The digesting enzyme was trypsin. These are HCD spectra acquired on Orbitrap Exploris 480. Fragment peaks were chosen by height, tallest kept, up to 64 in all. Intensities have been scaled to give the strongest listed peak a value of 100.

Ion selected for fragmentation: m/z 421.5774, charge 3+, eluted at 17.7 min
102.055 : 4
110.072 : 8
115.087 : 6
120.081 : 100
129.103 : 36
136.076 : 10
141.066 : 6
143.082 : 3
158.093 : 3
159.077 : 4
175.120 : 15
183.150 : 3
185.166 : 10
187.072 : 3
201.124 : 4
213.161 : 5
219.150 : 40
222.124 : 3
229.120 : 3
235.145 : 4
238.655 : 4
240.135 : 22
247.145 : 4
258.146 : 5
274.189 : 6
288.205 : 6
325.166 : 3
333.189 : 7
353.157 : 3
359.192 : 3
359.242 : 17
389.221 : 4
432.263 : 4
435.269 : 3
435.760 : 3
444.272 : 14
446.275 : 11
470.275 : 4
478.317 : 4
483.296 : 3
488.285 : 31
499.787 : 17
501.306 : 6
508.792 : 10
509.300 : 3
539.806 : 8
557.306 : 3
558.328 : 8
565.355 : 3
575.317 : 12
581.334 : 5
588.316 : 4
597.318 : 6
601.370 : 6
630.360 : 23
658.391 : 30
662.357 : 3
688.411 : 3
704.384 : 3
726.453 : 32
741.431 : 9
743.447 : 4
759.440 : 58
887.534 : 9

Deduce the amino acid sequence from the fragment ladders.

The precursor at m/z 421.5774, charge 3+, has a neutral mass of 1261.710 Da.

Beginning at water plus a proton (19.018), read the y ions from the C-terminus:
y1 175.120: +156.102 = R
y2 288.205: +113.085 = L/I
y3 359.242: +71.037 = A
y4 488.285: +129.043 = E
y5 601.370: +113.085 = L/I
y6 658.391: +57.021 = G
y7 759.440: +101.049 = T
y8 887.534: +128.094 = K
The gap from the last y ion to the whole peptide (MH+) is 375.18, which corresponds to a gap (residues unknown)

In the b series, reading runs from the N-terminus and begins at a proton (1.007):
b2 247.145: +246.138 = maybe F + V; order not shown
b ion 662.357: +415.212 = a gap (residues unknown)

Joining the ladders at b 247.145 and y 887.534: 129.05 = E

What the steps support is <gap 246.138>EKTGLEALR; they leave the rest open. L = Leu or Ile.

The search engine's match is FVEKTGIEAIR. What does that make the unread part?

FV weighs 246.137, for the gap of 246.138.
Whole peptide: calculated 1261.703 Da, measured 1261.710.

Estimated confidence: 99%
Marked peaks:
175.120  y1 +R
288.205  y2 +I
359.242  y3 +A
488.285  y4 +E
601.370  y5 +I
658.391  y6 +G
759.440  y7 +T
887.534  y8 +K
444.272  y8++
508.792  y9++ +E
558.328  y10++ +V
247.145  b2 +FV
662.357  b6
158.093  y1-NH3
470.275  y4-H2O
741.431  y7-H2O
435.269  y8-H2O++
435.760  y8-NH3++
499.787  y9-H2O++
219.150  a2
141.066  internal TG-H2O
159.077  internal TG
201.124  internal VE-CO
229.120  internal VE
240.135  internal EK-H2O
258.146  internal EK
359.192  internal EKT
102.055  immonium E
120.081  immonium F